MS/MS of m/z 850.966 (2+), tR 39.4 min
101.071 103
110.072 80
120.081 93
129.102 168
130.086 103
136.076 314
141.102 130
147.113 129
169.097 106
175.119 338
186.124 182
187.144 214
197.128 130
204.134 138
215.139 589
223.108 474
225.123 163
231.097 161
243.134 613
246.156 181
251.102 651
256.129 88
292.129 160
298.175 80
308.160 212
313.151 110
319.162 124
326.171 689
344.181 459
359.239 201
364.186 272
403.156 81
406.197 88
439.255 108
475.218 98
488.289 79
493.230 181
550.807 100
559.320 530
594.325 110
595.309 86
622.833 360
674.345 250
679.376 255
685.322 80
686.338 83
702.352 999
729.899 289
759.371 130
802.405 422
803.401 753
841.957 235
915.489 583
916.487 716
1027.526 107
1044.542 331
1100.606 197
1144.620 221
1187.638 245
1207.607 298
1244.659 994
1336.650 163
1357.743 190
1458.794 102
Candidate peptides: {"ELTIGSK[+57.0215]LQDAEIAR": "90%"}
PTMs: carbamidomethylation on K7; Theoretical neutral mass: 1699.9105 Da; Share of listed intensity explained: 49%; Observed mass: 1699.917 Da; Stretches of unproven order: E1-L2, A11-E12
Peak identities:
- 101.071: immonium Q
- 175.119: y1
- 215.139: a2
- 225.123: b2-18
- 243.134: b2
- 246.156: y2
- 326.171: b3-18
- 344.181: b3
- 359.239: y3
- 439.255: b4-18
- 550.807: y9^2
- 559.320: y5
- 594.325: y10^2
- 622.833: y11^2
- 674.345: y6
- 679.376: y12^2
- 729.899: y13^2
- 802.405: y7
- 841.957: p-18^2
- 915.489: y8
- 1100.606: y9
- 1187.638: y10
- 1244.659: y11
- 1357.743: y12
- 1458.794: y13

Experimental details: The study's record names Homo sapiens and Mus musculus. Sample details: strain: 4T1 (breast cancer cell line); material: exosomes from cell culture supernatant; extract: sequential ultracentrifugation, tryptic digest. Digested with trypsin. Ion dissociation was performed by HCD.